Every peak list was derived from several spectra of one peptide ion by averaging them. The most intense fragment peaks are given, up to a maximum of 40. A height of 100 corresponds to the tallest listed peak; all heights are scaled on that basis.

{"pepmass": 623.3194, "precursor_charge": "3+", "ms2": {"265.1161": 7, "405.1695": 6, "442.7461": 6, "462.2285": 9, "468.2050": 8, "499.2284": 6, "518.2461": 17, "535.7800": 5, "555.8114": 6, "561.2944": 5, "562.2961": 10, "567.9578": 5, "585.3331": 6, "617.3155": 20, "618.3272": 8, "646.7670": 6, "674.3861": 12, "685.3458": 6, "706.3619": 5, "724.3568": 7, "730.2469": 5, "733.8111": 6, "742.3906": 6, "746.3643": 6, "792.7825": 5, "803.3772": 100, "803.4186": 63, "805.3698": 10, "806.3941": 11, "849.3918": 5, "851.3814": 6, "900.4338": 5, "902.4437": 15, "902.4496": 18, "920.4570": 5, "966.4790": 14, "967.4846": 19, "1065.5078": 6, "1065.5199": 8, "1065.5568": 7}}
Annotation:
- 405.17: y3+
- 518.25: y4+
- 617.32: y5+
- 746.36: y6+
- 803.38: y7+
- 902.45: y8+
- 1065.52: y9+
- 462.23: b4+
- 561.29: b5+
- 674.39: b6+
- 803.42: b7+
- 966.48: b8+
- 1065.56: b9+
- 618.33: y5+ M+1
Peptide candidates:
#1 KGEFVIEYVGEVIDDR | almost certain, 99%
Monoisotopic mass: 1866.9363 Da | Share of listed intensity explained: 61% | Order not fixed by the main ion series: K1-F4, D14-R16

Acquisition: Sample organism: Zea mays. Dissociation method: CID.